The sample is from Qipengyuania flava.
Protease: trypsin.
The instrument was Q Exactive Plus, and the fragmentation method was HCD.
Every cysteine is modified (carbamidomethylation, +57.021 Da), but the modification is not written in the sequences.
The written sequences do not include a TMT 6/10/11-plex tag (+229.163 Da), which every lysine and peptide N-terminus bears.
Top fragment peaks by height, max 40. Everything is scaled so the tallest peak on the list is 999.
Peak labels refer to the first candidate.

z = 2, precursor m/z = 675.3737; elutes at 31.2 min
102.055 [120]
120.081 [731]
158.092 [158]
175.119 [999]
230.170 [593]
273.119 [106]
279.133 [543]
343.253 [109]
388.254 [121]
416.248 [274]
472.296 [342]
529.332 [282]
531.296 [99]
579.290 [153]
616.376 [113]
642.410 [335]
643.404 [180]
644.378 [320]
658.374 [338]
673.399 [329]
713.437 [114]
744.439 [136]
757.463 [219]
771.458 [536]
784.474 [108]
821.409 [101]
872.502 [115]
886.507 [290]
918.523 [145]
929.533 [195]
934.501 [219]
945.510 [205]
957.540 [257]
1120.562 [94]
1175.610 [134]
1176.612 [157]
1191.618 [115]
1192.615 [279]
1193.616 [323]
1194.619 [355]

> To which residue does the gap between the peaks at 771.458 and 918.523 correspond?
Observed 147.065, residue mass 147.068, matched to phenylalanine (F).

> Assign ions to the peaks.
y1 +R 175.119 | y5 579.290 | y7 +LE 821.409 | y8 +L 934.501 | b1 +W 416.248 | b2 +L 529.332 | b3 +L 642.410 | b4 +E 771.458 | b5 +F 918.523 | b8 +AAD 1175.610 | y1-NH3 158.092 | y2-NH3 273.119 | a1 388.254 | Imm-E 102.055 | Imm-F 120.081 | tag ion 230.170 | b8 isotope 1176.612

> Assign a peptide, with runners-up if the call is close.
WLLEFAADR
Match confidence: confident
Not ruled out: none
Likely also present: LEWLTGFGGSAGSAAVLR [z=3] - b2 472.296 | y6 616.376 | b3 658.374 | y7 673.399 | y8 744.439 | b5 872.502 | y11 945.510